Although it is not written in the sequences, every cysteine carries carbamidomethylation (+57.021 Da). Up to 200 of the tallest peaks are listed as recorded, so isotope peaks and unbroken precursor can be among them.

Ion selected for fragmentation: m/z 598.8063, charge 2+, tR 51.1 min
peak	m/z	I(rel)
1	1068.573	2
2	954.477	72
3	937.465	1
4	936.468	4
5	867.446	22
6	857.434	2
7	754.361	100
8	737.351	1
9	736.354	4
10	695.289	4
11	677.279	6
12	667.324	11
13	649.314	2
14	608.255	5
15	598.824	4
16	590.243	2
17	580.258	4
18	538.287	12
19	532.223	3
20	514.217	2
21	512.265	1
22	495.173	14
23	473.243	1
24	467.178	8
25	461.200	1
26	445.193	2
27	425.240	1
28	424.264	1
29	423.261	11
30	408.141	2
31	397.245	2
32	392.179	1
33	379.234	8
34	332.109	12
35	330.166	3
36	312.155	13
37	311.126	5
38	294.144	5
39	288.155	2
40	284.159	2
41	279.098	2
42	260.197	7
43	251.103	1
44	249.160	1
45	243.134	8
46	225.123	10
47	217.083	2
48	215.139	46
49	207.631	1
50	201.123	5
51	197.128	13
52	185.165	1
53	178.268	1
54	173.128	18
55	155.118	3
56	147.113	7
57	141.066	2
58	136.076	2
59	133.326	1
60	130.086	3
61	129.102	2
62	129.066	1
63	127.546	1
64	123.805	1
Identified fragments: 129.10 y1-H2O, 130.09 y1-NH3, 136.08 imm. Y, 147.11 y1, 173.13 int. LS-CO, 201.12 int. LS, 215.14 a2, 217.08 int. SE, 225.12 b2-H2O, 243.13 b2, 251.10 int. DY-CO, 260.20 y2, 279.10 int. DY, 288.16 int. SIS, 312.16 b3-H2O, 330.17 b3, 332.11 int. SED, 392.18 int. DYI, 408.14 int. EDY, 423.26 y3, 424.26 y3 iso1, 425.24 b4-H2O, 445.19 int. ISED, 495.17 int. SEDY, 538.29 y4, 649.31 y5-H2O, 667.32 y5, 736.35 y6-H2O, 737.35 y6-H2O iso1, 754.36 y6, 867.45 y7, 936.47 y8-H2O, 937.47 y8-H2O iso1, 954.48 y8
Top candidate: ELSISEDYIK (0.99)
PTMs: none
Monoisotopic mass: 1195.5972 Da
Bonds covered: 8 of 9
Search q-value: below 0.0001
Stretches of unproven order: E1-L2

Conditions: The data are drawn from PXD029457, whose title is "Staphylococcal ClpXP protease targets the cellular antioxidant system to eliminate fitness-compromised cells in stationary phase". Sampled organism(s): Staphylococcus aureus. Proteolytic enzyme: trypsin. What were the spectra measured on? Orbitrap Fusion Lumos.